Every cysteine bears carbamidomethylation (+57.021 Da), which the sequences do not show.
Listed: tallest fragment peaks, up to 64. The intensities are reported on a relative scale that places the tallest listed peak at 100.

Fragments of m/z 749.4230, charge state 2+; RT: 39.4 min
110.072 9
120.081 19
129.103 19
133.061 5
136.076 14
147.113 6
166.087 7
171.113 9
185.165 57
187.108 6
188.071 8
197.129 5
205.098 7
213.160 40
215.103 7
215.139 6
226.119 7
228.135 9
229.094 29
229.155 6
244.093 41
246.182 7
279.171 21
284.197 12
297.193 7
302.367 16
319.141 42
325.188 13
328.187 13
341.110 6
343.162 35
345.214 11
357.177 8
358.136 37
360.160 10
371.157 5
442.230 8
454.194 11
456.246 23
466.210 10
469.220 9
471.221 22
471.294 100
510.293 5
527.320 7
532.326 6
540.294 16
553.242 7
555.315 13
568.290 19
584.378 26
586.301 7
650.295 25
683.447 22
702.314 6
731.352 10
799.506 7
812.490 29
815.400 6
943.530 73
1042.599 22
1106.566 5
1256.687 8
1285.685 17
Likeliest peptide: LVDQVMEVLPGAVK (confidence 99%)
Mods: none
Elemental formula: C67H116N16O20S
Precursor mass error: +2.8 ppm
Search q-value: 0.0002
Termini: one end was not made by the enzyme
Interpreted peaks:
110.072 9 unassigned
120.081 19 unassigned
129.103 19 y1-H2O+
133.061 5 unassigned
136.076 14 unassigned
147.113 6 y1+
166.087 7 unassigned
171.113 9 int AV
185.165 57 a2+
187.108 6 int VD-CO
188.071 8 unassigned
197.129 5 unassigned
205.098 7 unassigned
213.160 40 b2+
215.103 7 int VD
215.139 6 unassigned
226.119 7 int PGA
228.135 9 int QV
229.094 29 unassigned
229.155 6 y2-NH3+
244.093 41 int DQ
246.182 7 y2+
279.171 21 unassigned
284.197 12 unassigned
297.193 7 unassigned
302.367 16 unassigned
319.141 42 unassigned
325.188 13 int PGAV
328.187 13 b3+
341.110 6 unassigned
343.162 35 int VDQ
345.214 11 unassigned
357.177 8 unassigned
358.136 37 unassigned
360.160 10 int VME
371.157 5 unassigned
442.230 8 int VDQV
454.194 11 unassigned
456.246 23 b4+
466.210 10 unassigned
469.220 9 unassigned
471.221 22 unassigned
471.294 100 y5+
510.293 5 unassigned
527.320 7 a5+
532.326 6 unassigned
540.294 16 unassigned
553.242 7 unassigned
555.315 13 b5+
568.290 19 unassigned
584.378 26 y6+
586.301 7 unassigned
650.295 25 unassigned
683.447 22 y7+
702.314 6 unassigned
731.352 10 unassigned
799.506 7 unassigned
812.490 29 y8+
815.400 6 b7+
943.530 73 y9+
1042.599 22 y10+
1106.566 5 unassigned
1256.687 8 unassigned
1285.685 17 y12+

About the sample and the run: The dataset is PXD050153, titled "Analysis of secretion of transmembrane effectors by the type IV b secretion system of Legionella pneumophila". This sample is of Legionella pneumophila origin. Cleavage enzyme: trypsin. Mass spectrometer: Q Exactive. Fragmentation method: HCD.